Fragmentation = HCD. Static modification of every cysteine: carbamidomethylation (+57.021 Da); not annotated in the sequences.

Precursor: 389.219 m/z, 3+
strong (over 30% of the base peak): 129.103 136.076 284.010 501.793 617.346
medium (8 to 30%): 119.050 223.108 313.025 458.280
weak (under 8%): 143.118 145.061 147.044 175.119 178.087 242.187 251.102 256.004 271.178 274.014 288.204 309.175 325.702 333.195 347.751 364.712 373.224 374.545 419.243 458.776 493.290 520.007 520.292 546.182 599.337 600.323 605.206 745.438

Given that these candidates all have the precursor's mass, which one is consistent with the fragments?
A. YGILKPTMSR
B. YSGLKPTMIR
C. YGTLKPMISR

B, namely YSGLKPTMIR. Looking at matched b and y ions, we get 2 for A, 11 for B and 2 for C.

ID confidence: 99%
Identified fragments:
136.076,imm Y
145.061,int. SG
175.119,y(1)
223.108,a(2)
242.187,int. LK
251.102,b(2)
271.178,y(2)-NH3
288.204,y(2)
309.175,y(5)++
364.712,y(6)-NH3++
373.224,y(6)++
419.243,y(3)
458.280,y(8)++
501.793,y(9)++
520.292,y(4)
599.337,y(5)-H2O
600.323,y(5)-NH3
617.346,y(5)
745.438,y(6)